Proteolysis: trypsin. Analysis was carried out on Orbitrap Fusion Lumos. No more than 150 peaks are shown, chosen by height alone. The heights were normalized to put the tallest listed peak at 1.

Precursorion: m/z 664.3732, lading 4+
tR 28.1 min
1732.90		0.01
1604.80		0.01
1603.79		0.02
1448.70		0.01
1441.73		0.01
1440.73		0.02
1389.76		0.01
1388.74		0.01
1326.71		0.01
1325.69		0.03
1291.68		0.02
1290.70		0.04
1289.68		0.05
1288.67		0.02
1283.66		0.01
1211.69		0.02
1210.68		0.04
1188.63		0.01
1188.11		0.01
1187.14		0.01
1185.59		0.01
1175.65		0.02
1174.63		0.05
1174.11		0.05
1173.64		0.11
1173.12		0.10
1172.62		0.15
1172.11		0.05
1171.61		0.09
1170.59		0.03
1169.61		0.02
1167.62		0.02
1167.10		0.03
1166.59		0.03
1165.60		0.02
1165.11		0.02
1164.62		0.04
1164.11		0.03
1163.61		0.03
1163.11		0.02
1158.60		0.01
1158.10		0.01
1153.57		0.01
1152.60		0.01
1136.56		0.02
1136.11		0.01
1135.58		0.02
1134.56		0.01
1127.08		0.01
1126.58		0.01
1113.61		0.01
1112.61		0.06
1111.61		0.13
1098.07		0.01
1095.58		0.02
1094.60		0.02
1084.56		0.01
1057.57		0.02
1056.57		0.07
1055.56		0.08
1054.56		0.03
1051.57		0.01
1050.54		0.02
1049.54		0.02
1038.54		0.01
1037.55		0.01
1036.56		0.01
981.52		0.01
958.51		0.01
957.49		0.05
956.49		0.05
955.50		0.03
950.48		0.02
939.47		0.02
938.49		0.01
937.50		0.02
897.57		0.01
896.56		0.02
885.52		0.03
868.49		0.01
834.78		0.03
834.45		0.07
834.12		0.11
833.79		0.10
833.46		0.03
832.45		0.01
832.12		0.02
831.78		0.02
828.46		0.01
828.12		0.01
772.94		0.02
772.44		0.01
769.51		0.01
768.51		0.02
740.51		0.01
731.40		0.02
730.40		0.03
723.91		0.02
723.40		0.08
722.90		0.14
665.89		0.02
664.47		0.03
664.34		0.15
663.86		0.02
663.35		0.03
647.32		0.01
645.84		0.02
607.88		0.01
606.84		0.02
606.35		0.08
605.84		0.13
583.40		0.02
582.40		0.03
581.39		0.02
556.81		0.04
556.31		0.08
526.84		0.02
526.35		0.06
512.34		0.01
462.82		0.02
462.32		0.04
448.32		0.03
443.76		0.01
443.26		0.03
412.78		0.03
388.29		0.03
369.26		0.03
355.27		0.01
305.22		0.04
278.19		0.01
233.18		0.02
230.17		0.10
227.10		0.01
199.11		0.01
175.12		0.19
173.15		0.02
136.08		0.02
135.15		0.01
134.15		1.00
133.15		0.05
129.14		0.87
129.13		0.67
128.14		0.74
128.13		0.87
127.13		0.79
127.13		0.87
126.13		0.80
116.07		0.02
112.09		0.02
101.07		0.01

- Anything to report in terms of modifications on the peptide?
  Yes, it has a TMTpro tag on the N-terminus, a TMTpro tag on K1 and a TMTpro tag on K12.

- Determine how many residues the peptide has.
  14 residues long.

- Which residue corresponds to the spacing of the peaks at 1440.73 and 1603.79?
  It works out to 163.06, which fits tyrosine (Y) (residue mass 163.06).

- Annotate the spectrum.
    101.07 Q immonium
  112.09 R-NH3 immonium
  126.13 reporter
  127.13 reporter
  127.13 reporter
  128.13 reporter
  128.14 reporter
  129.13 reporter
  129.14 reporter
  133.15 reporter
  134.15 reporter
  135.15 reporter
  136.08 Y immonium
  175.12 y1
  305.22 intact tag
  369.26 b1²⁺
  412.78 b2²⁺
  443.26 y4²⁺
  462.32 b3²⁺
  462.82 b3²⁺ 13C
  526.35 b4²⁺
  526.84 b4²⁺ 13C
  556.31 y6²⁺
  556.81 y6²⁺ 13C
  605.84 y7²⁺
  606.35 y7²⁺ 13C
  607.88 b5²⁺
  722.90 b7²⁺
  723.40 b7²⁺ 13C
  723.91 b7²⁺ 13C2
  772.44 b8²⁺
  772.94 b8²⁺ 13C
  868.49 y4-NH3
  885.52 y4
  937.50 internal-PEYK[TMTpro]D
  950.48 y13-H2O²⁺
  958.51 b11-NH3²⁺
  1094.60 y6-NH3
  1111.61 y6
  1112.61 y6 13C
  1113.61 y6 13C2
  1210.68 y7
  1211.69 y7 13C
  1440.73 y9
  1441.73 y9 13C
  1603.79 y10
  1604.80 y10 13C

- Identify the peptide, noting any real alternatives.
  [TMTpro]-K[TMTpro]SVQYDDVPEYK[TMTpro]DR
Conf.: 0.99